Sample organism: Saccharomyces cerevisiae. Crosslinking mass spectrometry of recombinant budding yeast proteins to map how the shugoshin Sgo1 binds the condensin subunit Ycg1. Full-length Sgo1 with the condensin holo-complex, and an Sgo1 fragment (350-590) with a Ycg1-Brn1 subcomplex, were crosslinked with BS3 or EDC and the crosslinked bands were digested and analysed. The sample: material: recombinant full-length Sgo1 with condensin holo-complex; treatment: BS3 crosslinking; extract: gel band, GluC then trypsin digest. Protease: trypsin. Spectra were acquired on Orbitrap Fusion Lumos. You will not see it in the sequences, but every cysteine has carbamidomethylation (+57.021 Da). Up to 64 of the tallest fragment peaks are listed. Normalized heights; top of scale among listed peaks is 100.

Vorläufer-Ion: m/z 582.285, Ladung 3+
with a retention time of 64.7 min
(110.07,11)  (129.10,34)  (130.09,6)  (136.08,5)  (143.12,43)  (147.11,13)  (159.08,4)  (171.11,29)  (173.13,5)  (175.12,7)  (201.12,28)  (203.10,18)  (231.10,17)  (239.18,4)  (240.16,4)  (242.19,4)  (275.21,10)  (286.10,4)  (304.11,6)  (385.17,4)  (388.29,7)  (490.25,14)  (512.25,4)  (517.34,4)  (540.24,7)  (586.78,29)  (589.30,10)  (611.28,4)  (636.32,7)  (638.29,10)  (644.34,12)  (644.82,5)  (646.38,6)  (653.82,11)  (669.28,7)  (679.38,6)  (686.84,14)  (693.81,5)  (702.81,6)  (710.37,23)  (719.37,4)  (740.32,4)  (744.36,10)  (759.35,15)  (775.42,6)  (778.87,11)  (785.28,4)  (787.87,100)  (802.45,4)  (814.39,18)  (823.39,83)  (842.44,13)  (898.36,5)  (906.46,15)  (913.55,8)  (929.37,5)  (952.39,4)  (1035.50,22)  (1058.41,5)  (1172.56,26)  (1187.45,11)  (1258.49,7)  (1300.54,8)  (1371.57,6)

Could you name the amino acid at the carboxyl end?
Lysine, written K.

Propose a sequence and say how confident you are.
VASDTVHEMEEELKK
Reliability: 0.99

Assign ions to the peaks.
147.11 -> y(1), 275.21 -> y(2), 388.29 -> y(3), 517.34 -> y(4), 646.38 -> y(5), 775.42 -> y(6), 906.46 -> y(7), 1035.50 -> y(8), 1172.56 -> y(9), 586.78 -> y(9)(2+), 636.32 -> y(10)(2+), 686.84 -> y(11)(2+), 744.36 -> y(12)(2+), 787.87 -> y(13)(2+), 823.39 -> y(14)(2+), 171.11 -> b(2), 129.10 -> y(1)-H2O, 130.09 -> y(1)-NH3, 778.87 -> y(13)-H2O(2+), 814.39 -> y(14)-H2O(2+), 143.12 -> a(2), 159.08 -> internal AS, 173.13 -> internal TV-CO, 201.12 -> internal TV, 242.19 -> internal LK, 286.10 -> internal SDT-H2O, 304.11 -> internal SDT, 110.07 -> H immonium

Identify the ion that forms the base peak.
Assignment for m/z 787.87: y(13)(2+), i.e. the last 13 residues (SDTVHEMEEELKK), charge 2+.

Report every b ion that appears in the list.
b2.